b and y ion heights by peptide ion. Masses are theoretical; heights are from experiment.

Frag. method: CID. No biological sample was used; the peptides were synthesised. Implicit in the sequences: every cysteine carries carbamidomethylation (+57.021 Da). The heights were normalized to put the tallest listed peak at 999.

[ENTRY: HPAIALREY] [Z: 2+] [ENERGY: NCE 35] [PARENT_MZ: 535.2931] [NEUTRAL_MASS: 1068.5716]
M/Z|RA|Annotation
466.764|999|y_8^2+
467.225|999|y_3
835.467|675|y_7
235.119|510|b_2
932.520|223|y_8
764.430|155|y_6
444.756|113|b_8^2+
651.346|102|y_5
580.309|44|y_4
419.240|36|b_4
182.081|24|y_1
603.361|19|b_6
490.277|16|b_5
380.235|16|b_7^2+
306.156|15|b_3
888.505|11|b_8
311.124|9|y_2
759.462|7|b_7
210.124|1|b_4^2+
$$$$

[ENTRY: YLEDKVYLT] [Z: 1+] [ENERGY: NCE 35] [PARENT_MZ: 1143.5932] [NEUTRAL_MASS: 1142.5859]
M/Z|RA|Annotation
1024.535|999|b_8
748.388|405|b_6
911.451|320|b_7
649.319|102|b_5
521.224|40|b_4
738.403|27|y_6
623.376|23|y_5
867.446|19|y_7
406.197|10|b_3
980.530|3|y_8
396.213|1|y_3
$$$$

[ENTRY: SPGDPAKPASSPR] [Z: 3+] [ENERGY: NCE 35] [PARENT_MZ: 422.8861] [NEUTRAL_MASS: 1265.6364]
M/Z|RA|Annotation
541.783|999|y_11^2+
455.759|840|y_9^2+
307.666|509|y_6^2+
357.140|440|b_4
614.326|262|y_6
653.325|132|b_7
446.236|122|y_4
185.092|111|b_2
590.309|108|y_12^2+
513.272|106|y_10^2+
411.211|102|b_9^2+
525.230|92|b_6
371.714|49|y_7^2+
517.273|47|y_5
242.114|30|b_3
359.204|25|y_3
375.693|24|b_8^2+
407.233|22|y_8^2+
327.166|11|b_7^2+
272.172|10|y_2
742.421|5|y_7
498.243|4|b_11^2+
175.119|4|y_1
813.458|2|y_8
821.415|2|b_9
454.193|1|b_5
546.770|1|b_12^2+
259.140|1|y_5^2+
908.447|1|b_10
910.510|1|y_9
995.479|1|b_11
$$$$

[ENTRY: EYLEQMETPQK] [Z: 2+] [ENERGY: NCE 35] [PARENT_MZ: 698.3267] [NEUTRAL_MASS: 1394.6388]
M/Z|RA|Annotation
473.272|999|y_4
633.805|810|y_10^2+
372.224|700|y_3
1024.429|686|b_8
602.314|615|y_5
733.355|553|y_6
990.456|446|y_8
861.413|439|y_7
1103.540|362|y_9
923.382|288|b_7
663.298|237|b_5
794.339|136|b_6
275.171|103|y_2
495.732|102|y_8^2+
552.274|100|y_9^2+
1249.541|99|b_10
406.197|92|b_3
293.113|87|b_2
431.210|27|y_7^2+
1266.604|24|y_10
367.181|22|y_6^2+
1121.482|16|b_9
$$$$

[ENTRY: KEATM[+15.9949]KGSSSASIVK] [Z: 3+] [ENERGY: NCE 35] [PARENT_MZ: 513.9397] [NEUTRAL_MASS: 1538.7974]
M/Z|RA|Annotation
706.359|999|y_14^2+
697.353|382|b_14^2+
641.837|260|y_13^2+
835.452|171|y_9
691.398|95|y_7
606.319|88|y_12^2+
778.430|85|y_8
604.366|74|y_6
705.360|72|b_6
647.819|71|b_13^2+
577.265|54|b_5
482.277|38|y_10^2+
246.181|36|y_2
591.277|35|b_12^2+
446.297|33|y_4
555.795|29|y_11^2+
425.210|27|b_8^2+
381.694|22|b_7^2+
353.184|19|b_6^2+
329.182|17|b_3
430.230|15|b_4
963.547|15|y_10
547.761|14|b_11^2+
258.145|13|b_2
517.334|11|y_5
147.113|11|y_1
359.265|10|y_3
346.203|9|y_7^2+
418.230|8|y_9^2+
389.719|7|y_8^2+
849.413|5|b_8
762.381|4|b_7
259.171|4|y_5^2+
1181.547|2|b_12
1094.515|2|b_11
936.445|2|b_9
1023.478|2|b_10
165.095|1|b_3^2+
1211.630|1|y_12
1294.631|1|b_13
180.136|1|y_3^2+
$$$$

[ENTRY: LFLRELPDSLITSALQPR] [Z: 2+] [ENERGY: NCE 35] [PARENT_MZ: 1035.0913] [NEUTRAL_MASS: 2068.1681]
M/Z|RA|Annotation
1085.631|999|y_10
984.551|908|b_8
1297.711|378|y_12
1297.751|378|b_11
772.431|130|y_7
772.472|130|b_6
1410.795|89|y_13
1539.838|79|y_14
530.345|68|b_4
659.388|62|b_5
1798.011|54|b_16
1184.667|51|b_10
885.515|47|y_8
998.599|39|y_9
905.015|39|y_16^2+
848.473|37|y_15^2+
978.549|32|y_17^2+
1669.952|31|b_15
671.383|30|y_6
1071.583|26|b_9
513.314|24|y_4
584.352|23|y_5
1200.658|23|y_11
835.480|22|b_15^2+
400.230|19|y_3
899.509|19|b_16^2+
1556.868|17|b_14
948.035|16|b_17^2+
1398.799|16|b_12
536.295|16|b_9^2+
770.422|14|y_14^2+
592.837|14|b_10^2+
869.524|14|b_7
1485.831|12|b_13
374.244|9|b_3
743.419|6|b_13^2+
1895.064|6|b_17
543.319|5|y_10^2+
705.901|3|y_13^2+
1695.939|2|y_15
499.803|2|y_9^2+
$$$$

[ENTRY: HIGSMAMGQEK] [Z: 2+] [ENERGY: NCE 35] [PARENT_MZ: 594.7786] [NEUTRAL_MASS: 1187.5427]
M/Z|RA|Annotation
938.407|999|y_9
251.150|221|b_2
1051.491|143|y_10
1042.444|128|b_10
526.244|60|b_5
526.249|60|y_10^2+
663.313|53|y_6
728.322|52|b_7
913.402|47|b_9
881.386|43|y_8
461.235|42|y_4
794.354|32|y_7
521.726|30|b_10^2+
395.204|20|b_4
785.343|15|b_8
469.707|15|y_9^2+
276.155|11|y_2
441.196|10|y_8^2+
393.175|6|b_8^2+
308.172|6|b_3
332.160|3|y_6^2+
299.144|2|b_6^2+
597.281|2|b_6
457.205|1|b_9^2+
296.642|1|y_5^2+
$$$$

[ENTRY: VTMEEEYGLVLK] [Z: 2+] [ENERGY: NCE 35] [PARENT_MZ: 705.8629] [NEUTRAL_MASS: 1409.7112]
M/Z|RA|Annotation
605.805|999|y_10^2+
1210.602|688|y_10
950.519|663|y_8
692.434|459|y_6
1079.562|454|y_9
529.371|415|y_5
821.477|399|y_7
1151.529|306|b_10
656.329|303|y_11^2+
1052.460|258|b_9
260.197|230|y_2
1264.613|208|b_11
359.265|196|y_3
939.376|181|b_8
882.355|175|b_7
472.349|171|y_4
461.206|150|b_4
590.249|140|b_5
719.292|78|b_6
1311.650|56|y_11
540.285|34|y_9^2+
201.123|33|b_2
332.164|12|b_3
411.242|11|y_7^2+
$$$$